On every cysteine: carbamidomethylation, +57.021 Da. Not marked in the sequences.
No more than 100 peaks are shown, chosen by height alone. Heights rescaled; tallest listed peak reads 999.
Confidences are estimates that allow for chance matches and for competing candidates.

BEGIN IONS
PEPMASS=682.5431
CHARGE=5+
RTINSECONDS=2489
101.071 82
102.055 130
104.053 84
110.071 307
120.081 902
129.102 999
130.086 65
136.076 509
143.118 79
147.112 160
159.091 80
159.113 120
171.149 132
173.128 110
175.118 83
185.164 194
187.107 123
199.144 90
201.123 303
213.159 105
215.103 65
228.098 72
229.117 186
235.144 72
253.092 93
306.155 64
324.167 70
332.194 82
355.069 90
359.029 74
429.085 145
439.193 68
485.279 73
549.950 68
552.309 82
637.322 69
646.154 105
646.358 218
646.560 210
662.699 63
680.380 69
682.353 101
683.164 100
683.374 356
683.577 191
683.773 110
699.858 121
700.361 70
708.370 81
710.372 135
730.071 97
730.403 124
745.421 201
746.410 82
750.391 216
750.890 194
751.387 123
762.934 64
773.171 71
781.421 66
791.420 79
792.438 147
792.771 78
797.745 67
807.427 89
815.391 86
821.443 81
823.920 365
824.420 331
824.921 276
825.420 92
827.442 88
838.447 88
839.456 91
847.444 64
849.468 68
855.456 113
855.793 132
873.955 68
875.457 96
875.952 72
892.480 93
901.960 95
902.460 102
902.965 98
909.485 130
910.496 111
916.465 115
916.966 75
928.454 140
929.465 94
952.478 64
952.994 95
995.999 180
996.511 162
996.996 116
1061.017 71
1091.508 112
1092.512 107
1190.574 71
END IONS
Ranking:
#1 IKWGDAGAEYVVESTGVFTTMEKAGAHLQGGAK | firm, 99%
Monoisotopic mass: 3407.6820 Da
Cleavages seen: 15 of 32
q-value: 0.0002
Organism: Homo sapiens
Order not fixed by the main ion series: I1-G4, D5-E9, V12-E13, G16-V17, T20-K23, A26-Q29, G30-A32
Identified fragments:
* 101.071 = imm. Q
* 102.055 = imm. E
* 104.053 = imm. M
* 110.071 = imm. H
* 120.081 = imm. F
* 129.102 = y1-18
* 130.086 = y1-17
* 136.076 = imm. Y
* 147.112 = y1
* 159.091 = imm. W
* 171.149 = internal VV-28
* 199.144 = internal VV
* 201.123 = y2-17
* 229.117 = internal VE
* 332.194 = y4
* 485.279 = b4
* 699.858 = y14^2
* 700.361 = y14^2 13C
* 710.372 = b7-18
* 750.391 = y15^2
* 750.890 = y15^2 13C
* 751.387 = y15^2 13C2
* 781.421 = y8
* 815.391 = y16-17^2
* 821.443 = y9-17
* 823.920 = y16^2
* 824.420 = y16^2 13C
* 824.921 = y16^2 13C2
* 825.420 = y16^2 13C3
* 838.447 = y9
* 839.456 = y9 13C
* 892.480 = y10-17
* 901.960 = y18^2
* 902.460 = y18^2 13C
* 902.965 = y18^2 13C2
* 909.485 = y10
* 910.496 = y10 13C
* 928.454 = b9
* 929.465 = b9 13C
* 952.478 = y19^2
* 995.999 = y20^2
* 1091.508 = b10
* 1092.512 = b10 13C
* 1190.574 = b11

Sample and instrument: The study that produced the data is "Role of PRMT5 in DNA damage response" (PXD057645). The sample under study is from Homo sapiens. Cleaved with trypsin. Instrument used: Orbitrap Exploris 240. Fragmentation used: HCD.